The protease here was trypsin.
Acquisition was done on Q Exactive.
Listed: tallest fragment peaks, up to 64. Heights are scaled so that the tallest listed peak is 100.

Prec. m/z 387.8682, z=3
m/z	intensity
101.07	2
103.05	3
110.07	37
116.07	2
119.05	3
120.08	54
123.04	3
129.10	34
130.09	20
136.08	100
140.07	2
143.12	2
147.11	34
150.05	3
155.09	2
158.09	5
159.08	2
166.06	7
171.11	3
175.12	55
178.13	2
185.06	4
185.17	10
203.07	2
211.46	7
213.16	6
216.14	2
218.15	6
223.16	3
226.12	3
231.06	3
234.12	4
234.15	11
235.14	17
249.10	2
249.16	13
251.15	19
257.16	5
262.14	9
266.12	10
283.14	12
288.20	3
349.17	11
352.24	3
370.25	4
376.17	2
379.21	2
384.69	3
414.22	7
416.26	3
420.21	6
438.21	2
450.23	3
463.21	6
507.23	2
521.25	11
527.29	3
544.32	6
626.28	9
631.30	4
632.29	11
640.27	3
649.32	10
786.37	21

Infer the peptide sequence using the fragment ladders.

The precursor sits at m/z 387.8682 with charge 3+, so the neutral mass is 1160.583 Da.

y series, C-terminal end first, starting from the mass of water plus a proton (19.018):
y1 147.11: +128.09 = K
y2 262.14: +115.03 = D
y3 349.17: +87.03 = S
y4 420.21: +71.04 = A
y5 521.25: +101.04 = T
y6 649.32: +128.07 = Q
y7 786.37: +137.05 = H
Intact peptide (MH+) less the final y ion: 375.22 = residues left unassigned

So far the sequence reads [gap 375.22]HQTASDK, with masses in place of the unread parts.

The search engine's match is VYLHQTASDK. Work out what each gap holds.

VYL accounts for the 375.22 gap (calc. 375.216).
Peptide mass: 1160.583 Da (calculated).

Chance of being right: 99%
Explained peaks: 147.11 y1 +K, 262.14 y2 +D, 349.17 y3 +S, 420.21 y4 +A, 521.25 y5 +T, 649.32 y6 +Q, 786.37 y7 +H, 450.23 y8++ +L, 129.10 y1-H2O, 130.09 y1-NH3, 631.30 y6-H2O, 632.29 y6-NH3, 384.69 y7-H2O++, 235.14 a2, 159.08 AS internal, 185.06 SD-H2O internal, 203.07 SD internal, 223.16 LH-CO internal, 251.15 LH internal, 266.12 HQ internal, 379.21 LHQ internal, 414.22 YLH internal, 101.07 Imm-Q, 110.07 Imm-H, 136.08 Imm-Y